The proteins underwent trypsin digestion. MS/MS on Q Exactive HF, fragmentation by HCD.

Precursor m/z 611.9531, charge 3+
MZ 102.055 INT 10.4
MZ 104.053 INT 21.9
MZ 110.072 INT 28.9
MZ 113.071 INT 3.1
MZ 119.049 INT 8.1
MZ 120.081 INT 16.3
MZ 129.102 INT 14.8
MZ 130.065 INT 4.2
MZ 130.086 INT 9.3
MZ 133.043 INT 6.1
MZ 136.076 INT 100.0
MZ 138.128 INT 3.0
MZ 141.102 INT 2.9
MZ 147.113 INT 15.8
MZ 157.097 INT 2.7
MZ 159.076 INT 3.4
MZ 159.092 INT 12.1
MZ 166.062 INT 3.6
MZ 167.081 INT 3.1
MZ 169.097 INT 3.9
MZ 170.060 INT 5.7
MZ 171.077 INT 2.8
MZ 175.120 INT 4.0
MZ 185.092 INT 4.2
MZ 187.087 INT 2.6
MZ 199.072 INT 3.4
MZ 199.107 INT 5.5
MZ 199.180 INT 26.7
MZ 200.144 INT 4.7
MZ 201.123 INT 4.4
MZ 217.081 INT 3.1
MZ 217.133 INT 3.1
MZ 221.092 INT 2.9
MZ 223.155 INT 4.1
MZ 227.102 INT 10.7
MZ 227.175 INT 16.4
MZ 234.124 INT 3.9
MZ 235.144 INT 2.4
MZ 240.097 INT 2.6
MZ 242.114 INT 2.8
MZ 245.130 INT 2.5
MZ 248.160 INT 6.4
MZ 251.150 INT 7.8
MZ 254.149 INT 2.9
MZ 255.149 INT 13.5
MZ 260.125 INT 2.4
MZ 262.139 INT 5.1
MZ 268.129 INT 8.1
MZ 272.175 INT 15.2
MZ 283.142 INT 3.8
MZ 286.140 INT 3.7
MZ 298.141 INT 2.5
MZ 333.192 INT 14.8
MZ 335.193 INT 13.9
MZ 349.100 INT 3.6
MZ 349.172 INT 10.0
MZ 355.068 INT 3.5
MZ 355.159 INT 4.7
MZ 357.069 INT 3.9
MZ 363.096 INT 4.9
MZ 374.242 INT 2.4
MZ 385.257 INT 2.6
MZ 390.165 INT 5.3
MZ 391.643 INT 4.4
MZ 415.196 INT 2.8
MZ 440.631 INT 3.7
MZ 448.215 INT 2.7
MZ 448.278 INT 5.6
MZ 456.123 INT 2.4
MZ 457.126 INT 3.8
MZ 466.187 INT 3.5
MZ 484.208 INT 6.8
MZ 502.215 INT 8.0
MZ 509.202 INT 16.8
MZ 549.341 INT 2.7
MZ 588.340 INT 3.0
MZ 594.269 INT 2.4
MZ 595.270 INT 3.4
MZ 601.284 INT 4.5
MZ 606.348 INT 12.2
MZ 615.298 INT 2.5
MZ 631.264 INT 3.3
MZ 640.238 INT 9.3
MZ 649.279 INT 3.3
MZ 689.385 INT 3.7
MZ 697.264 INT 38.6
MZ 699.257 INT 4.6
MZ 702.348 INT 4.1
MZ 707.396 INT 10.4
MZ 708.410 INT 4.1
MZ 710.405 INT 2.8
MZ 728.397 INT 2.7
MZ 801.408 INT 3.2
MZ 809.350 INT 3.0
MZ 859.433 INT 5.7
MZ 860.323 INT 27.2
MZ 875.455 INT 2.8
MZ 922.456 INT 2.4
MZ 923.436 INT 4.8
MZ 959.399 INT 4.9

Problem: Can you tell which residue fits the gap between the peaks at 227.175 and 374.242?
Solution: The interval measures 147.067 and matches phenylalanine (F), residue mass 147.068.

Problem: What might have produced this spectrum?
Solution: IIFPSTSEVYGMC(cam)SDK (99%)

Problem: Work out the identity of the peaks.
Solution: 102.055 (Imm-E) | 104.053 (Imm-M) | 120.081 (Imm-F) | 129.102 (y1-H2O) | 130.086 (y1-NH3) | 133.043 (Imm-C(cam)) | 136.076 (Imm-Y) | 147.113 (y1) | 157.097 (int PS-CO) | 167.081 (int PS-H2O) | 185.092 (int PS) | 199.072 (int SE-H2O) | 199.180 (a2) | 217.081 (int SE) | 217.133 (int FP-CO) | 221.092 (int YG) | 227.175 (b2) | 245.130 (int FP) | 262.139 (y2) | 268.129 (int PST-H2O) | 286.140 (int PST) | 349.100 (int GMC(cam)) | 349.172 (y3) | 363.096 (int C(cam)SD) | 374.242 (b3) | 502.215 (int PSTSE) | 509.202 (y4) | 601.284 (int PSTSEV) | 640.238 (y5) | 697.264 (y6) | 728.397 (b7-H2O) | 860.323 (y7) | 875.455 (b8) | 959.399 (y8)

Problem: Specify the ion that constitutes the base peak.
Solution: Peak m/z 136.076 -> Imm-Y: the immonium ion of tyrosine.

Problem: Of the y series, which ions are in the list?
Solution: y1, y2, y3, y4, y5, y6, y7 and y8.

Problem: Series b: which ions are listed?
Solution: b2, b3 and b8.

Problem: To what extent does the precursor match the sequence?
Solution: Theory gives m/z 611.9514; the error is then +2.7 ppm.